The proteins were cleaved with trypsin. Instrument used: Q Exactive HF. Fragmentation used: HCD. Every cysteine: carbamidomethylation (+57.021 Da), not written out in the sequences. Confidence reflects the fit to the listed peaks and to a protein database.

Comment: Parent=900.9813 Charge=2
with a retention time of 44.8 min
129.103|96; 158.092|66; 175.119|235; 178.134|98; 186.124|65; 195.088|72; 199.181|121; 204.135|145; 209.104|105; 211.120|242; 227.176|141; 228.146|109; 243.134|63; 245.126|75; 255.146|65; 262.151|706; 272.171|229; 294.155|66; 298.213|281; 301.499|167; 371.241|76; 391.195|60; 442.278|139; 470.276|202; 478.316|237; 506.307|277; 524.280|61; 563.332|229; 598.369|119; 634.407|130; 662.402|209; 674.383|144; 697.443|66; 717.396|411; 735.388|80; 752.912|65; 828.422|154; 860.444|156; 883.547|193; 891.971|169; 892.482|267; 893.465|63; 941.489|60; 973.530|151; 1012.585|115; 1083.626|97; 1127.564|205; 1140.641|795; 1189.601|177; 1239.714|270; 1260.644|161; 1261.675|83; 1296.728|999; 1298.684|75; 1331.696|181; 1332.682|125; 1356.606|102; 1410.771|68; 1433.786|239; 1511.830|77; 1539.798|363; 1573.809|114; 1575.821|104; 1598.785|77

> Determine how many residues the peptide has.
17 residues.

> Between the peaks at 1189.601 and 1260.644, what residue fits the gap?
The residue mass of alanine (A) is 71.037, which matches the gap of 71.043.

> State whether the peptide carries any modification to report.
No reportable modification.

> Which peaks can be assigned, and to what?
158.092 y1-NH3; 175.119 y1; 211.120 b2-NH3; 228.146 b2; 245.126 y2-NH3; 262.151 y2; 391.195 y3; 442.278 a4; 470.276 b4; 524.280 b5-NH3; 674.383 y6; 828.422 b8; 860.444 y8; 891.971 precursor-H2O 2+; 973.530 y9; 1127.564 b11; 1189.601 y11; 1260.644 y12; 1331.696 y13; 1410.771 b14; 1539.798 b15; 1573.809 y15

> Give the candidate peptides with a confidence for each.
ARLEAASELGEVALESR
Probability: 99%

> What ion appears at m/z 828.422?
m/z 828.422 is identified as b8, representing the first 8 residues (ARLEAASE), charge 1+.

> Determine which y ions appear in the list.
y1, y2, y3, y6, y8, y9, y11, y12, y13 and y15.

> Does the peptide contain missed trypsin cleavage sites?
1 left uncut: after R2.

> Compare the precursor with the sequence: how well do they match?
The calculated m/z comes out at 900.9761, for an error of +5.7 ppm.